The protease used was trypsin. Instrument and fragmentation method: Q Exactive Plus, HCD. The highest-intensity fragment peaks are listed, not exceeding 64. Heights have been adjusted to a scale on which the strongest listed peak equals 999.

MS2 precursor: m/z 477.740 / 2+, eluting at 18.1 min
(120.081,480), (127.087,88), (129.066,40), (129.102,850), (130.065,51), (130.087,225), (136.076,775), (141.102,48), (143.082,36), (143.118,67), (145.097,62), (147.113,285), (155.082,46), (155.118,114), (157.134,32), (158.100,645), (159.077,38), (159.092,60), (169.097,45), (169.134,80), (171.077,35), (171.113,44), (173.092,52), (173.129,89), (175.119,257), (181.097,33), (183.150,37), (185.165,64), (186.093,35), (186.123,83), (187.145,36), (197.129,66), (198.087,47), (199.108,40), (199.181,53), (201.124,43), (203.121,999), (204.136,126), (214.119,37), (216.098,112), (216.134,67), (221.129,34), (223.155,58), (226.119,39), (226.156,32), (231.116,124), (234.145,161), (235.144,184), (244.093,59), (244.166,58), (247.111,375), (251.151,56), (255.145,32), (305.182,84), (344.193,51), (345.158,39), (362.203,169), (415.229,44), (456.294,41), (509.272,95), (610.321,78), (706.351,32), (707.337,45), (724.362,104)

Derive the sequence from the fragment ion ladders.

Precursor m/z = 477.740, charge = 2+, neutral mass = 953.465 Da.

With water plus a proton (19.018) as the starting point, the y ladder from the C-terminus reads:
y1 147.113: +128.095 = K
y2 204.136: +57.023 = G
y3 305.182: +101.046 = T
y4 362.203: +57.021 = G
y5 509.272: +147.069 = F
y6 610.321: +101.049 = T
y7 724.362: +114.041 = N
Between the last y ion and the whole peptide (MH+): 230.11 = a mass that would fit M + V

From the N-terminus, the b series, with one proton (1.007) as its origin:
b2 231.116: +230.109 = a mass that would fit E + T, or M + V
b3 345.158: +114.042 = N

These singly charged ions give only part of the sequence: (230.109 Da)NTFGTGK.

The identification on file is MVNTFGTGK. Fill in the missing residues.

MV weighs 230.109, for the gap of 230.109.
Total: 953.464 Da calculated, 953.465 Da from the precursor.

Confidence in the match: very high
Labelled peaks: 120.081 -> immonium F; 129.102 -> y1-18; 130.087 -> y1-17; 147.113 -> y1; 173.092 -> y4-17^2+; 186.123 -> y2-18; 198.087 -> int(GTG-18); 203.121 -> a2; 204.136 -> y2; 216.098 -> int(GTG); 231.116 -> b2; 305.182 -> y3; 344.193 -> y4-18; 345.158 -> b3; 362.203 -> y4; 509.272 -> y5; 610.321 -> y6; 706.351 -> y7-18; 707.337 -> y7-17; 724.362 -> y7